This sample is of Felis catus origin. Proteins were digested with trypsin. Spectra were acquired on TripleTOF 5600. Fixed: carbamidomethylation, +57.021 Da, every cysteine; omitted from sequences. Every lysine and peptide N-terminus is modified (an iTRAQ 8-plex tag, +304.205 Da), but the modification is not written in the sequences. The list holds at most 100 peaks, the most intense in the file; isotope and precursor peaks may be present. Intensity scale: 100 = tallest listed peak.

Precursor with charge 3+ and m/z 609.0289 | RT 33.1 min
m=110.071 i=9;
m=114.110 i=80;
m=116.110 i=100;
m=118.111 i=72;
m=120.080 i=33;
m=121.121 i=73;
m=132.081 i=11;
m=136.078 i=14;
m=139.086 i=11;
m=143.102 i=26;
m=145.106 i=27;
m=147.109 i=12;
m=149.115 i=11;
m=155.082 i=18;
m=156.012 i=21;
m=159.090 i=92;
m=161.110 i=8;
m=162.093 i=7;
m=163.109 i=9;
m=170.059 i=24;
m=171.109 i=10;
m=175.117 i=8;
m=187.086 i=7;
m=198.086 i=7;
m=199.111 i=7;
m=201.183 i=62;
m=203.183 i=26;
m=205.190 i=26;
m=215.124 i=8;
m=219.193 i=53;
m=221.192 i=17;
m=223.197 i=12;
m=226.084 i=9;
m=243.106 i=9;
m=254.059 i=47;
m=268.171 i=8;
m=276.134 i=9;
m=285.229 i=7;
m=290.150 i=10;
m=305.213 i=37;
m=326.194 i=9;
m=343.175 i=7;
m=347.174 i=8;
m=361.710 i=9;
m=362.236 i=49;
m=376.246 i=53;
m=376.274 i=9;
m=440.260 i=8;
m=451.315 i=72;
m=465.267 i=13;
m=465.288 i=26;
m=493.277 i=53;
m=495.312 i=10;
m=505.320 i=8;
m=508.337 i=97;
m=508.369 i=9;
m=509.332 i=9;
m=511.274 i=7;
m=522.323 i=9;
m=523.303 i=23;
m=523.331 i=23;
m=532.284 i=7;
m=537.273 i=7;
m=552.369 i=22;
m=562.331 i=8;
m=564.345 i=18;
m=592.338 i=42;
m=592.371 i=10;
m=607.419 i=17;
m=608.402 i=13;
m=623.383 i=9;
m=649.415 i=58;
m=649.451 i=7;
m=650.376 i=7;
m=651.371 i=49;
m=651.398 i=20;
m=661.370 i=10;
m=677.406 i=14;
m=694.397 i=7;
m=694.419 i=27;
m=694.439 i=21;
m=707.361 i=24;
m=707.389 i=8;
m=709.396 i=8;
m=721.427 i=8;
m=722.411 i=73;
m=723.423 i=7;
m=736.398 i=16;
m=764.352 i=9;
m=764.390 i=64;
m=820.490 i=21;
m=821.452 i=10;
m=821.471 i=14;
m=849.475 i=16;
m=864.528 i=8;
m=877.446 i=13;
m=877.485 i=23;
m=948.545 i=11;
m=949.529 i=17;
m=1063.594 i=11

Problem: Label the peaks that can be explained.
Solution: 451.315 is y1 | 552.369 is y2 | 649.415 is y3 | 376.246 is b1 | 651.371 is b3 | 722.411 is b4 | 821.471 is b5 | 949.529 is b6 | 1063.594 is b7 | 268.171 is y2-17^2 | 495.312 is a2 | 623.383 is a3 | 694.419 is a4 | 305.213 is tag ion | 114.110 is reporter | 116.110 is reporter | 118.111 is reporter | 121.121 is reporter

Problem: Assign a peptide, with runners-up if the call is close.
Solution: AFQAVQNLPTK
How sure: 99%
Next best: none close

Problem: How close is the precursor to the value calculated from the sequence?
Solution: The m/z should be 609.0312 in theory, so the error is -3.8 ppm.

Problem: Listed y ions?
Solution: y1, y2 and y3.